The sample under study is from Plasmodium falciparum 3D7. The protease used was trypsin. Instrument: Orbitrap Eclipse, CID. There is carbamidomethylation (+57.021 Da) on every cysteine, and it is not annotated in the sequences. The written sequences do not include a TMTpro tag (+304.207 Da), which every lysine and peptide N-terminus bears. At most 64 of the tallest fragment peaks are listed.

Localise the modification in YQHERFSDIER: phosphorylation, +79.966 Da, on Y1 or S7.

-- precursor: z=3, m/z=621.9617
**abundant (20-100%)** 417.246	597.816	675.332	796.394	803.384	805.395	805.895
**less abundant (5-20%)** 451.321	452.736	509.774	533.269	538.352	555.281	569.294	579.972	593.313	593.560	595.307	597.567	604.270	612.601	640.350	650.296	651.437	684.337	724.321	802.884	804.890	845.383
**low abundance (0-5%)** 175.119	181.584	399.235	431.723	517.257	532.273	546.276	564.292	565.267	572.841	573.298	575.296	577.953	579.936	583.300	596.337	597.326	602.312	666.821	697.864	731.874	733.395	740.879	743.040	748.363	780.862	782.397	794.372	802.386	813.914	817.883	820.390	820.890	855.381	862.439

The peptide is YQHERFS(ph)DIER, with the modification on S7. S7 accounts for b5++ at 509.774, b2 at 596.337 and b4 at 862.439, which Y1 cannot do.

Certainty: 0.99
Peaks accounted for: y1 175.12, y3-H2O 399.24, y3 417.25, b4++ 431.72, y7-H3PO4++ 452.74, b5++ 509.77, y8-H3PO4++ 517.26, y4 532.27, b2 596.34, b8-H3PO4++ 675.33, b8++ 724.32, b9-H3PO4++ 731.87, b3 733.40, y6-H3PO4 748.36, b9++ 780.86, b10-H3PO4++ 796.39, b10++ 845.38, b4 862.44